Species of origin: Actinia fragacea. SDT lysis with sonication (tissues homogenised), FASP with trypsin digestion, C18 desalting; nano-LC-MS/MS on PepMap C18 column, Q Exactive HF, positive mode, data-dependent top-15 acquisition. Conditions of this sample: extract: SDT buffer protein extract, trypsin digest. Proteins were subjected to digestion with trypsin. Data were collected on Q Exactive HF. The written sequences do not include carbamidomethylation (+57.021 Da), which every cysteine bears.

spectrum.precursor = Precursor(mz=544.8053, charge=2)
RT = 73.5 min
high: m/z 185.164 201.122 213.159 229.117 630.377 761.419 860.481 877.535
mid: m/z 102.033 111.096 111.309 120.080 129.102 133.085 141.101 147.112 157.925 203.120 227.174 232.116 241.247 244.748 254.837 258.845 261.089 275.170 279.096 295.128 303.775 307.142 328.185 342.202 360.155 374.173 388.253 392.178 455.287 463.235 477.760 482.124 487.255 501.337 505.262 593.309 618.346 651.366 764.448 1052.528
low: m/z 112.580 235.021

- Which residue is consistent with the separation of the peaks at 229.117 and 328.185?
  The distance between the peaks is 99.068, which fits the residue mass of valine (V), 99.068.

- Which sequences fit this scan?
  DLVMEILAGK
Match probability: 99%
Next best: nothing close

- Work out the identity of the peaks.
  * 147.112 = y1
* 275.170 = y3
* 388.253 = y4
* 501.337 = y5
* 630.377 = y6
* 761.419 = y7
* 860.481 = y8
* 229.117 = b2
* 328.185 = b3
* 129.102 = y1-H2O
* 201.122 = a2
* 185.164 = int LV-CO
* 213.159 = int LV
* 227.174 = int IL
* 261.089 = int ME
* 360.155 = int VME
* 374.173 = int MEI
* 487.255 = int MEIL

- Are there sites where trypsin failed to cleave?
  It has none.

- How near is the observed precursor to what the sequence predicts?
  The theoretical value, m/z 544.8046, yields a relative error of +1.2 ppm.

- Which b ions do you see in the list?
  b2 and b3.

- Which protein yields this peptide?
  D-aspartate oxidase-like (LOC116291477, A0A6P8HHS2, Actinia tenebrosa), residues 386 to 395.